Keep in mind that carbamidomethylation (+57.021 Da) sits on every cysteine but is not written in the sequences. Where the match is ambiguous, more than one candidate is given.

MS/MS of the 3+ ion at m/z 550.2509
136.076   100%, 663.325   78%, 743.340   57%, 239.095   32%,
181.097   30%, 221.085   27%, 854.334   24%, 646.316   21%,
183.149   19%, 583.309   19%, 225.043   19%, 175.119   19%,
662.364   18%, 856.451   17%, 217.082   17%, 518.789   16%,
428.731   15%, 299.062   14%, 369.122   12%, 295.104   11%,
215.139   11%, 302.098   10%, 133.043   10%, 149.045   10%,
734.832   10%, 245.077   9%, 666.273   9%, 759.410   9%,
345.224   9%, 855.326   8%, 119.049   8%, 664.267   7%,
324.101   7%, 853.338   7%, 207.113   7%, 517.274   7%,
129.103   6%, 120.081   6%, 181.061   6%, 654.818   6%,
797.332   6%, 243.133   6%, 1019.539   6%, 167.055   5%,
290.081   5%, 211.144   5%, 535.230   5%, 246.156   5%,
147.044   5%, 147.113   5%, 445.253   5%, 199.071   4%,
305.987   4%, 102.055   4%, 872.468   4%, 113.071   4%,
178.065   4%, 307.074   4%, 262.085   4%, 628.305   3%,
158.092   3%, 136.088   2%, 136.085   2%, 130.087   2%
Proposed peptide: YCCEFARPYINR
Conf.: almost certain, 99%
PTMs: only the fixed ones
Precursor mass error: +1.4 ppm
Share of listed intensity explained: 45%
Backbone bonds with an ion: 7 of 11
From protein: Spore coat associated protein JA (CotJA) (CD630_05960, Q189D6)
Organism: Clostridioides difficile
Neutral mass: 1647.731 Da
Specificity: one end was not made by the enzyme
Order not fixed by the main ion series: A6-R7, P8-N11
Fragment matches:
136.076   100% (imm. Y), 663.325   78% (y10^2+), 743.340   57% (y11^2+), 239.095   32% (?),
181.097   30% (?), 221.085   27% (?), 854.334   24% (?), 646.316   21% (?),
183.149   19% (?), 583.309   19% (y9^2+), 225.043   19% (?), 175.119   19% (y1),
662.364   18% (y5), 856.451   17% (?), 217.082   17% (?), 518.789   16% (y8^2+),
428.731   15% (?), 299.062   14% (?), 369.122   12% (?), 295.104   11% (?),
215.139   11% (?), 302.098   10% (?), 133.043   10% (imm. C(cam)), 149.045   10% (?),
734.832   10% (y11-NH3^2+), 245.077   9% (?), 666.273   9% (?), 759.410   9% (?),
345.224   9% (?), 855.326   8% (?), 119.049   8% (?), 664.267   7% (?),
324.101   7% (b2), 853.338   7% (?), 207.113   7% (?), 517.274   7% (?),
129.103   6% (?), 120.081   6% (imm. F), 181.061   6% (?), 654.818   6% (y10-NH3^2+),
797.332   6% (?), 243.133   6% (?), 1019.539   6% (y8-NH3), 167.055   5% (?),
290.081   5% (internal CE), 211.144   5% (?), 535.230   5% (?), 246.156   5% (?),
147.044   5% (?), 147.113   5% (?), 445.253   5% (y7^2+), 199.071   4% (?),
305.987   4% (?), 102.055   4% (imm. E), 872.468   4% (y7-NH3), 113.071   4% (?),
178.065   4% (?), 307.074   4% (?), 262.085   4% (internal CE-CO), 628.305   3% (?),
158.092   3% (y1-NH3), 136.088   2% (?), 136.085   2% (?), 130.087   2% (?)

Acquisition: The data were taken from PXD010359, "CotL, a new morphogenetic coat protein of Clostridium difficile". Organism of origin: Clostridioides difficile 630. Conditions of this sample: strain: 630; material: spores; extract: total spore proteins, urea 8 M. For digestion, trypsin was used. Fragmentation was carried out by HCD, with Q Exactive HF as the instrument.